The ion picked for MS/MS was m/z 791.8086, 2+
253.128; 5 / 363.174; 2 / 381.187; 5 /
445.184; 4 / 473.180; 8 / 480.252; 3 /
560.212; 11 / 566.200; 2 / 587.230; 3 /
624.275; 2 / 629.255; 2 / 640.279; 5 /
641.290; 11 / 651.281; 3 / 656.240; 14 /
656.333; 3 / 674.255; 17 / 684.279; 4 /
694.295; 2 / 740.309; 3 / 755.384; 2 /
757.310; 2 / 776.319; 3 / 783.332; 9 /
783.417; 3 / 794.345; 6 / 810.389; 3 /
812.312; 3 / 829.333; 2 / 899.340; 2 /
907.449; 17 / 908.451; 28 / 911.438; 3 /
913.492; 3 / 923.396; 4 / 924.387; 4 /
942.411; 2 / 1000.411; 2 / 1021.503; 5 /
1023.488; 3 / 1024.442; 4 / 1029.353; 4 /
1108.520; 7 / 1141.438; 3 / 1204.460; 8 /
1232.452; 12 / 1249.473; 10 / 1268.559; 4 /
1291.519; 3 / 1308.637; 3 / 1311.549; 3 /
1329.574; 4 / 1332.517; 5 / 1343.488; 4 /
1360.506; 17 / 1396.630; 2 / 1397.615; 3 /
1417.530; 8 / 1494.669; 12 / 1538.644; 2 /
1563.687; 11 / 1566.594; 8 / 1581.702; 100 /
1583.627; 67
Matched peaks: 624.275 (y(5)), 899.340 (y(7) +C[Carbamidomethyl]D), 684.279 (b(5)), 1232.452 (b(9)), 1360.506 (b(10) +Q), 1417.530 (b(11) +G), 1343.488 (b(10)-NH3), 1204.460 (a(9)), 1332.517 (a(10))
Interpretation: KEC[Carbamidomethyl]EHC[Carbamidomethyl]DC[Carbamidomethyl]LQGF (0.75)

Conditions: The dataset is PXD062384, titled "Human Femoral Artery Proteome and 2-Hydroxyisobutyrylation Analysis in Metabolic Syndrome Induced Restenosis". The sample comes from Homo sapiens. For digestion, trypsin was used. The mass spectrometer was timsTOF Pro. Note that fragments of known charge are reported as if singly charged.